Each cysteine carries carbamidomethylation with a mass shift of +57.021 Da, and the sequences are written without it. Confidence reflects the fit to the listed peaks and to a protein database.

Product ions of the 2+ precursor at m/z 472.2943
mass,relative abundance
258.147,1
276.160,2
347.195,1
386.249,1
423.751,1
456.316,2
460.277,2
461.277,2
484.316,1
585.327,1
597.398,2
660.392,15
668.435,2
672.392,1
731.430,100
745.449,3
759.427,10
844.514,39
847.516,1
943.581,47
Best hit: VLAK[+72.0211]LAEK, probability 0.75
Explained peaks: 276.160 = y2, 347.195 = y3, 460.277 = y4, 660.392 = y5, 731.430 = y6, 844.514 = y7, 484.316 = b4, 597.398 = b5, 668.435 = b6, 258.147 = y2-H2O, 456.316 = a4, 943.581 = prec

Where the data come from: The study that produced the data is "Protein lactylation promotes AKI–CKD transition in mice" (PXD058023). Sample source (organism): Mus musculus. Sample details: material: kidney. The sample was digested using trypsin. The mass spectrometer was timsTOF Pro. Fragment peaks have been charge-reduced to 1+ wherever their charge could be determined.